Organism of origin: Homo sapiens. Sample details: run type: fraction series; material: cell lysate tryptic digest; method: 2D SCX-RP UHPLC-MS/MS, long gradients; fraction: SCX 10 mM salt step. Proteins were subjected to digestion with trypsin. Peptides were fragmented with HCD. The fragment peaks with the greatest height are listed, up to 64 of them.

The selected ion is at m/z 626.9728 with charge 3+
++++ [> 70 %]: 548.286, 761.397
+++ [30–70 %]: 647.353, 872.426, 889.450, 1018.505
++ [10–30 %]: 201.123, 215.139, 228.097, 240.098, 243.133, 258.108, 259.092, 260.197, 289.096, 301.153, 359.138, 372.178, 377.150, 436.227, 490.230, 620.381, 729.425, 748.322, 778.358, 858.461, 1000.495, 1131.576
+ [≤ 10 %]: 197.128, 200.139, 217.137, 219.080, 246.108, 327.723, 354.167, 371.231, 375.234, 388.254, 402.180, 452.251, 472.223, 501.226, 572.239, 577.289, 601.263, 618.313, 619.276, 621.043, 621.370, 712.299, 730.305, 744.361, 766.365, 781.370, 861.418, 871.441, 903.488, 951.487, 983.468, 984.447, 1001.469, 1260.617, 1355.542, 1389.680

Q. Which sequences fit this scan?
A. ASSMIEELEQNVC[Carbamidomethyl]QLK (99%)

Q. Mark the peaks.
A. 215.139 (internal IE-CO) | 219.080 (internal SM) | 228.097 (b3-H2O) | 240.098 (internal EQ-H2O) | 243.133 (internal IE) | 246.108 (b3) | 258.108 (internal EQ) | 259.092 (internal EE) | 260.197 (y2) | 289.096 (internal C[Carbamidomethyl]Q) | 354.167 (internal IEE-H2O) | 359.138 (b4-H2O) | 371.231 (y3-NH3) | 372.178 (internal IEE) | 377.150 (b4) | 388.254 (y3) | 402.180 (internal C[Carbamidomethyl]QL) | 472.223 (b5-H2O) | 490.230 (b5) | 548.286 (y4) | 601.263 (b6-H2O) | 619.276 (b6) | 647.353 (y5) | 730.305 (b7-H2O) | 744.361 (y6-NH3) | 748.322 (b7) | 761.397 (y6) | 861.418 (b8) | 872.426 (y7-NH3) | 889.450 (y7) | 1000.495 (y8-H2O) | 1001.469 (y8-NH3) | 1018.505 (y8) | 1131.576 (y9) | 1260.617 (y10) | 1389.680 (y11)

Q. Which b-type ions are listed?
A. b3, b4, b5, b6, b7 and b8.

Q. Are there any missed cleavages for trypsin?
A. No missed sites.

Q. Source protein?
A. Centrosomal protein of 112 kDa (CEP112, Q8N8E3), residues 502 to 517.